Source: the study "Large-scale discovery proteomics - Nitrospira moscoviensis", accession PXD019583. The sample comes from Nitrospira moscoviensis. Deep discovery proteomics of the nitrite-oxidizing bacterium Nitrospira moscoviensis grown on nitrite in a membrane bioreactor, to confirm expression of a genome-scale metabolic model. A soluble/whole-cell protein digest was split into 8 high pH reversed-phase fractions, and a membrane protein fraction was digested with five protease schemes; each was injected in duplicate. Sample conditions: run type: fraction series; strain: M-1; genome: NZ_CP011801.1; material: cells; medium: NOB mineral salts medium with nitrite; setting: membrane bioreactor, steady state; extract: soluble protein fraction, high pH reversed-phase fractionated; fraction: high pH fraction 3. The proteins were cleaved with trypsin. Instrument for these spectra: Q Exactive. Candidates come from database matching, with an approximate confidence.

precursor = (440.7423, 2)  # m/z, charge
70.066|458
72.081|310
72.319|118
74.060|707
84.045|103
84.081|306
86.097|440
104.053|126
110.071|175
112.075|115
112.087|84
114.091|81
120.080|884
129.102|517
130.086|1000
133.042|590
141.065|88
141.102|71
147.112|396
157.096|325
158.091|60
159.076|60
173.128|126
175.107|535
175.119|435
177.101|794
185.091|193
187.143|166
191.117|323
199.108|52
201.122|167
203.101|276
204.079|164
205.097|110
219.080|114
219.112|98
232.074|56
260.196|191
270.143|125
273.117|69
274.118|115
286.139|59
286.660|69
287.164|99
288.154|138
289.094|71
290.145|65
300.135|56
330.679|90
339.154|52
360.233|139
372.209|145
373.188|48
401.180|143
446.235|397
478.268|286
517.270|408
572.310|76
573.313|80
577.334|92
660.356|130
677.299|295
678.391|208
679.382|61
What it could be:
* TTTVSMIK - 0.99
Modified residues: none | Theoretical neutral mass: 879.4736 Da | Error: -4.0 ppm | Explained intensity: 40% | Bonds covered: 5 of 7 | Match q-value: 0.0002 | Protein match: NADH-quinone oxidoreductase (nuoG, A0A0K2G7Z6) | Precursor neutral mass: 879.470 Da | Order taken from the database: S5-M6
Peak assignments: {"imm. V": 72.081, "a1": 74.060, "imm. K-NH3": 84.081, "imm. L/I": 86.097, "imm. M": 104.053, "y1-H2O": 129.102, "y1-NH3": 130.086, "y1": 147.112, "a2": 175.107, "b2-H2O": 185.091, "b2": 203.101, "y2": 260.196, "internal TVS-H2O": 270.143, "b3-H2O": 286.139, "internal TVS": 288.154, "y4": 478.268, "y5": 577.334}